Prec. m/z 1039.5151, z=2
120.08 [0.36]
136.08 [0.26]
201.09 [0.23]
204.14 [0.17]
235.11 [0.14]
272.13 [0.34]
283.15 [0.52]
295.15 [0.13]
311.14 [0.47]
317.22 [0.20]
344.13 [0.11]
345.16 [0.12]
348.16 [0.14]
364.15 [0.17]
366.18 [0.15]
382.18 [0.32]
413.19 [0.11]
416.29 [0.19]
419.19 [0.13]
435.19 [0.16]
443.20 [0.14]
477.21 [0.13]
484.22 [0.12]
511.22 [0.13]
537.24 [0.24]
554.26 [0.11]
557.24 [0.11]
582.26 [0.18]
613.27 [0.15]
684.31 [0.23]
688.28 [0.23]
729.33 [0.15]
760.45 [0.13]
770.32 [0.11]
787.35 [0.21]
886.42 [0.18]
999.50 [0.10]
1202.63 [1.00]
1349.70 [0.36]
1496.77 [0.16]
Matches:
1) FYAEAFFPDMVNMVVLGK	very high, 99%
Modifications: none; Chemical formula: C99H144N20O25S2; Theoretical neutral mass: 2077.0053 Da; Precursor error: +5.0 ppm; Matched intensity: 80%; From protein: Protein-arginine deiminase type-1 (PADI1, Q9ULC6); Species: Homo sapiens; Observed mass: 2077.016 Da; Order taken from the database: F1-Y2, P8-V14, G17-K18
Fragment annotation: 204.14: y2, 317.22: y3, 416.29: y4, 1202.63: y11, 1349.70: y12, 1496.77: y13, 311.14: b2, 382.18: b3, 511.22: b4, 582.26: b5, 729.33: b6, 283.15: a2, 554.26: a5, 201.09: internal AE, 235.11: internal YA, 272.13: internal AEA, 295.15: internal FF, 344.13: internal PDM, 345.16: internal MVN, 348.16: internal EAF, 364.15: internal YAE, 366.18: internal AFF, 419.19: internal AEAF, 435.19: internal YAEA, 443.20: internal PDMV, 557.24: internal PDMVN, 688.28: internal PDMVNM, 120.08: imm(F), 136.08: imm(Y)

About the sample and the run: In terms of species, the sample is from Homo sapiens. Acquired with HCD fragmentation.